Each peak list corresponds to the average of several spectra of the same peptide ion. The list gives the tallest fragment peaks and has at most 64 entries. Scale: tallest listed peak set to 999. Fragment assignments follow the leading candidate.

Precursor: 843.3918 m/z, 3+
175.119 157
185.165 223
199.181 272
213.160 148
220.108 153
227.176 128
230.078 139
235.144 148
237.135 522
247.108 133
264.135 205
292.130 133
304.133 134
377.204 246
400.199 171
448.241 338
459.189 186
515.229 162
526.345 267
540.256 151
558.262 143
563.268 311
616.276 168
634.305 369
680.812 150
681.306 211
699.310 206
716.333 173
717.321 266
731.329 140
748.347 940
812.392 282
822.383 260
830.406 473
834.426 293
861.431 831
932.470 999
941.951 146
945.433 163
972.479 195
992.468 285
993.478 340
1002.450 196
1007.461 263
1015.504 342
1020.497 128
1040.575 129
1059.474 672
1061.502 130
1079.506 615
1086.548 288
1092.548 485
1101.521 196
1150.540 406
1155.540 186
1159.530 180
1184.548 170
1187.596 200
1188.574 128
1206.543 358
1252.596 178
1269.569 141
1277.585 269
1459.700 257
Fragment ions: y3 +TEK (377.204) | y4 +A (448.241) | y5 +D (563.268) | y6 +A (634.305) | y7 +N (748.347) | y8 +L (861.431) | y9 +A (932.470) | y10 +M[Oxidation] (1079.506) | y10(2+) (540.256) | y11 +A (1150.540) | b2 +VH (237.135) | b3 +Y (400.199) | b4 +D (515.229) | b5 +T (616.276) | b6 +T (717.321) | b7 +L (830.406) | b8 +N[Deamidated] (945.433) | b9 +G (1002.450) | b10 +G (1059.474) | b11 +F (1206.543) | b12 +A (1277.585) | y10-64 (1015.504) | y10-18 (1061.502) | y11-64 (1086.548) | y12-64 (1187.596) | b6-18 (699.310) | b7-18 (812.392) | b13-18(2+) (680.812) | b13-17(2+) (681.306) | b14-18(2+) (716.333) | int(N[Deamidated]GG) (230.078)
Ranking:
1. VHYDTTLN[Deamidated]GGFATAM[Oxidation]ALNADATEK (confidence 0.99)
Molecular formula: C108H166N28O40S | Calculated monoisotopic mass: 2527.1537 Da | Intensity explained: 62% | Source protein: Carbamoyl phosphate synthase large chain (carB, P00968) | Residues the ladder does not order: V1-H2, T22-K24

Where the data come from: Species sampled: Escherichia coli. Precursor fragmentation: HCD.